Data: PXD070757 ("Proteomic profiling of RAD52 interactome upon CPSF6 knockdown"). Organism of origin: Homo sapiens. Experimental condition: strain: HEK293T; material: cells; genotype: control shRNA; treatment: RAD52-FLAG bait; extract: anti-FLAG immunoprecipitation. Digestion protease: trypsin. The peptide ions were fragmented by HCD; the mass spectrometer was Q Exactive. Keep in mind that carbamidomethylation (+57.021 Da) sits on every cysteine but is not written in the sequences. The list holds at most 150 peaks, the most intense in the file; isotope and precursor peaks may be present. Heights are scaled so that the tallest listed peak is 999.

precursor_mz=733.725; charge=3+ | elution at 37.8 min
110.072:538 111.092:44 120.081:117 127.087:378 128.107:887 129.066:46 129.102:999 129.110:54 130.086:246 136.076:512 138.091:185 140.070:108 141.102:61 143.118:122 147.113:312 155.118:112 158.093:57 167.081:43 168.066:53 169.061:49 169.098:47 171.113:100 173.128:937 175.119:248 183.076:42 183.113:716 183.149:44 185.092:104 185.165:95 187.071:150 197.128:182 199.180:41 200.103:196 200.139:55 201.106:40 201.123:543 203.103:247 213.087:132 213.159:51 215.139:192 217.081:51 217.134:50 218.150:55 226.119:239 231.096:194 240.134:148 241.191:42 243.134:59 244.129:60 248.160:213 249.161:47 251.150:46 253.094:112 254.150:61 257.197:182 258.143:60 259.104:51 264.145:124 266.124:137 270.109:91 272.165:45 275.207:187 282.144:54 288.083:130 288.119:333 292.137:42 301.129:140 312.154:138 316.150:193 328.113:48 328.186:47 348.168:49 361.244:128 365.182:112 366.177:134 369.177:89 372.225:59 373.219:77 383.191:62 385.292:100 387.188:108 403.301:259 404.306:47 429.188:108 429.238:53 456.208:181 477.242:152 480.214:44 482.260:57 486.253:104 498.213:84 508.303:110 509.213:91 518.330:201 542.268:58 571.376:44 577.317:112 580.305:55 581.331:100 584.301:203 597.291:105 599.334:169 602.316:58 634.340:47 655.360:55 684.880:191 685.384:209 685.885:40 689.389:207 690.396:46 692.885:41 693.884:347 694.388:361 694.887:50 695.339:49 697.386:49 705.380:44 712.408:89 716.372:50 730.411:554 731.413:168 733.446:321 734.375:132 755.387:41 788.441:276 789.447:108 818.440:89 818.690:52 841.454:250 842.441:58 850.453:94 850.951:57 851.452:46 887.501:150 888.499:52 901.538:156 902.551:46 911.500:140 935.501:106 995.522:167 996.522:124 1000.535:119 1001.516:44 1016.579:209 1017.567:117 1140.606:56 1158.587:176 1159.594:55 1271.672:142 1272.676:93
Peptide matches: {"VTEGLTDVILYHQPDDKKK": "near certain"}
PTMs: none
Molecular formula: C98H159N25O32
Calculated monoisotopic mass: 2198.1583 Da
Intensity explained: 43%
Cleavages seen: 13 of 18
Species: Homo sapiens
Measured neutral mass: 2198.153 Da
Order not fixed by the main ion series: V1-T2, T6-V8, H12-Q13, P14-D15
Peaks accounted for:
m/z 147.113: y1
m/z 275.207: y2
m/z 403.301: y3
m/z 518.330: y4
m/z 730.411: y6
m/z 995.522: y8
m/z 1158.587: y9
m/z 1271.672: y10
m/z 692.885: y11^2+
m/z 850.453: y14^2+
m/z 935.501: y16^2+
m/z 201.123: b2
m/z 387.188: b4
m/z 129.102: y1-H2O
m/z 130.086: y1-NH3
m/z 257.197: y2-H2O
m/z 385.292: y3-H2O
m/z 183.113: b2-H2O
m/z 312.154: b3-H2O
m/z 369.177: b4-H2O
m/z 482.260: b5-H2O
m/z 173.128: a2
m/z 270.109: internal-TEG-H2O
m/z 288.119: internal-TEG
m/z 316.150: internal-TDV
m/z 328.113: internal-PDD
m/z 328.186: internal-DVI
m/z 372.225: internal-DKK
m/z 429.188: internal-YHQ
m/z 456.208: internal-PDDK
m/z 542.268: internal-LYHQ
m/z 584.301: internal-PDDKK
m/z 110.072: immonium H
m/z 136.076: immonium Y
m/z 404.306: y3 isotope
m/z 731.413: y6 isotope
m/z 850.951: y14^2+ isotope
m/z 851.452: y14^2+ 2nd isotope
m/z 996.522: y8 isotope
m/z 1159.594: y9 isotope
m/z 1272.676: y10 isotope